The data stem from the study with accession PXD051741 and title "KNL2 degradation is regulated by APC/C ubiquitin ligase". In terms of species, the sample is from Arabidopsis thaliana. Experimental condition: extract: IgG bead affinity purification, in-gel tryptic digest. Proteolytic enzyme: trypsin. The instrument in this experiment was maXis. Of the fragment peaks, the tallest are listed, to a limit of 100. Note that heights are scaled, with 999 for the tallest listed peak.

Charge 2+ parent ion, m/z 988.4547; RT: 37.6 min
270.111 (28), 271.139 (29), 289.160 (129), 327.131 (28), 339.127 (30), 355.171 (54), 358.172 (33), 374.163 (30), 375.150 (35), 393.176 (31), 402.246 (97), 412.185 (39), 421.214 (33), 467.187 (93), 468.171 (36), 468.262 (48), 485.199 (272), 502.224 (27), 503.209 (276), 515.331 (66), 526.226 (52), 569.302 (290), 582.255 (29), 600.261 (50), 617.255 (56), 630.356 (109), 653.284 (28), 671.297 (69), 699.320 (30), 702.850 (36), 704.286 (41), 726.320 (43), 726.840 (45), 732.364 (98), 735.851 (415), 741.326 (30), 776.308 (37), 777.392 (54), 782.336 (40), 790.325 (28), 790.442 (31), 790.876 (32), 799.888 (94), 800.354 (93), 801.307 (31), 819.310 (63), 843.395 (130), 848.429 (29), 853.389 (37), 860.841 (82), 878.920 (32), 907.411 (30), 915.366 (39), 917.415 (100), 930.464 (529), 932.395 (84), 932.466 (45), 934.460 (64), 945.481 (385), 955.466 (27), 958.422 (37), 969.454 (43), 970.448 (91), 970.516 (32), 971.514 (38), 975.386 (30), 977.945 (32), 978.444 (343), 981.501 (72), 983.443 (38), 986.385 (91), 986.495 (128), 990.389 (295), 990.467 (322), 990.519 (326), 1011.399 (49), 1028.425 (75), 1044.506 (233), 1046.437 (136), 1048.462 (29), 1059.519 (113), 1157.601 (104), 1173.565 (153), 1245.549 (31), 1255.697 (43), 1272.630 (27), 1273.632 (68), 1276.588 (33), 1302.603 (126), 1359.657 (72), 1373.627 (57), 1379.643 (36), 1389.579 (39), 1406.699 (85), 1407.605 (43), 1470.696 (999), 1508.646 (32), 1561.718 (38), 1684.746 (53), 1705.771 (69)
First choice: AAQSGSDSDLNPTYTIQAH
Estimated confidence: firm, 99%
PTMs: none | Formula: C82H126N24O33 | Share of listed intensity explained: 28% | Measured neutral mass: 1974.895 Da | Termini: one end was not made by the enzyme | Stretches of unproven order: P12-T13, Q17-H19
Interpreted peaks: [(355.171, "y3"), (468.262, "y4"), (569.302, "y5"), (732.364, "y6"), (930.464, "y8"), (1044.506, "y9"), (1157.601, "y10"), (1272.630, "y11"), (1359.657, "y12"), (1561.718, "y14"), (1705.771, "y16"), (853.389, "y16++"), (917.415, "y17++"), (271.139, "b3"), (358.172, "b4"), (502.224, "b6"), (617.255, "b7"), (704.286, "b8"), (819.310, "b9"), (932.395, "b10"), (1046.437, "b11"), (1407.605, "b14"), (1508.646, "b15"), (485.199, "b6-NH3"), (801.307, "b9-H2O"), (915.366, "b10-NH3"), (1028.425, "b11-H2O"), (1389.579, "b14-H2O")]